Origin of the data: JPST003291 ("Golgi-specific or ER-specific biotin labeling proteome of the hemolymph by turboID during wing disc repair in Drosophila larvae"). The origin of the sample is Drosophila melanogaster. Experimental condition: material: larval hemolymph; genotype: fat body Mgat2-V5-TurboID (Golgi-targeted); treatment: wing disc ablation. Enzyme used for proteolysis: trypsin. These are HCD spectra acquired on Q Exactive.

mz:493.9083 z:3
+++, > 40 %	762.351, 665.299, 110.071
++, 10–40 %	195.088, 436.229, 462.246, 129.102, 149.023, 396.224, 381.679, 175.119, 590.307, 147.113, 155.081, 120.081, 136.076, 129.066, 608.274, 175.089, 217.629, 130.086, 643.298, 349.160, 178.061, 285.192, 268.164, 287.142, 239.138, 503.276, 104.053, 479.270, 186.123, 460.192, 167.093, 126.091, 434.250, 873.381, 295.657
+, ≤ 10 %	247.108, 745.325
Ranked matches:
1. GHPGLQQPGGDFNR: 99%
Modifications: none
Precursor error: +1.1 ppm
Intensity explained: 66%
Backbone bonds with an ion: 9 of 13
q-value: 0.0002
Protein match: GH14572p (Gbp2, Q7K533)
Measured neutral mass: 1478.703 Da
Stretches of unproven order: G1-H2, P3-G4, G10-D11, F12-N13
Interpreted peaks: Imm-H 110.071, Imm-F 120.081, PG internal 155.081, a2 167.093, y1 175.119, b2 195.088, PGL internal 268.164, b6-NH3^2 287.142, b6^2 295.657, b4 349.160, y7^2 381.679, PGLQ internal 396.224, a5 434.250, y3 436.229, b5 462.246, b6 590.307, y5 608.274, y6 665.299, y7-NH3 745.325, y7 762.351, y8-NH3 873.381